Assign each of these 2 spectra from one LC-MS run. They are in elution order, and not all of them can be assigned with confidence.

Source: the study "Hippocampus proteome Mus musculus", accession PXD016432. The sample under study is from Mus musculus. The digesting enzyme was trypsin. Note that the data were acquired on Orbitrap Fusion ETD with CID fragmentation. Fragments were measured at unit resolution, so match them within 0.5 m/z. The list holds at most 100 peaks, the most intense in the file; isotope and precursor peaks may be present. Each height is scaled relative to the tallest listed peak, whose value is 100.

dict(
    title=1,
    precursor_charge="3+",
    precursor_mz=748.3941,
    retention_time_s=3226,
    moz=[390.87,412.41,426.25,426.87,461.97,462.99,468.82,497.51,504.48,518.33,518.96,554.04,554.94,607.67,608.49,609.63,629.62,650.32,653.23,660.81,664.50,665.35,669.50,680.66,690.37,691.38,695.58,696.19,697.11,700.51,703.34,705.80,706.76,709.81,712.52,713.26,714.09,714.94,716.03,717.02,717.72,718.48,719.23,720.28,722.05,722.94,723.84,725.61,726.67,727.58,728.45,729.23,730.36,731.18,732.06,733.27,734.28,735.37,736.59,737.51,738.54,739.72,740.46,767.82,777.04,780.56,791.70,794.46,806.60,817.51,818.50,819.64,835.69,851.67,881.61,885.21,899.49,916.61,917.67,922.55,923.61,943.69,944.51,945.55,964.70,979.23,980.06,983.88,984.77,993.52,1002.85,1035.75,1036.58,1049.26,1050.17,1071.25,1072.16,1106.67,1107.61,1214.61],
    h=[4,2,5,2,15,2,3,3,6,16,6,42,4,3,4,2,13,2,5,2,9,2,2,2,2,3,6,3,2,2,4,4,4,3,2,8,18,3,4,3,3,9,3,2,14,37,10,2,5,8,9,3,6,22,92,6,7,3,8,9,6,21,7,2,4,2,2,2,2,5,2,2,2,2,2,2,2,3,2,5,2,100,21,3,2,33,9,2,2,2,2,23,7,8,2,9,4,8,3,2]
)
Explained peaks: 664.50: b13++; 691.38: b7-H2O; 703.34: y6; 714.09: b14++; 739.72: y13++; 817.51: y7; 818.50: y7 M+1; 916.61: y8; 917.67: y8 M+1; 1049.26: b20++
Candidate sequences:
* [Carbamidomethyl]-VGSHITGGDIYGIVNENSLIK [35%]
* VGSH[Carbamidomethyl]ITGGDIYGIVNENSLIK [5%]
Neutral mass: 2242.160 Da

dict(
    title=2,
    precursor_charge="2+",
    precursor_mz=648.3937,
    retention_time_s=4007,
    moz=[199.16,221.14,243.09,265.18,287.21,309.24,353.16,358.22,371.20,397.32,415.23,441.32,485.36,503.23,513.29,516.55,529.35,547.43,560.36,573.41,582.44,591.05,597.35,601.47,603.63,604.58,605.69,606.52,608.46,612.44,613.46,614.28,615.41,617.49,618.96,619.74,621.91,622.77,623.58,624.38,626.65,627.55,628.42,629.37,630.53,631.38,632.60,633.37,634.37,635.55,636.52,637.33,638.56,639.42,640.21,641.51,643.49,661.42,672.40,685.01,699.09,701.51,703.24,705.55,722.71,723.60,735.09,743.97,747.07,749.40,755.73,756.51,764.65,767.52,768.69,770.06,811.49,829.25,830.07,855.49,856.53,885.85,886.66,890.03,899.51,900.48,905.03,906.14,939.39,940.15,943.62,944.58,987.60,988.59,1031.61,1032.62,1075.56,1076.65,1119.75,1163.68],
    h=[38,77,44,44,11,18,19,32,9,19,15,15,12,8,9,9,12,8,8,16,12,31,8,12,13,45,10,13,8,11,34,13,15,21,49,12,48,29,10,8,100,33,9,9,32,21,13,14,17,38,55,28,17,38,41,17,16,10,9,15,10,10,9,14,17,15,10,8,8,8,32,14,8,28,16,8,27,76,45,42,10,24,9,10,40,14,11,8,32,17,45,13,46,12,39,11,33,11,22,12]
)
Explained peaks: nothing assigned
Candidate sequences: no reliable match
Neutral mass: 1294.773 Da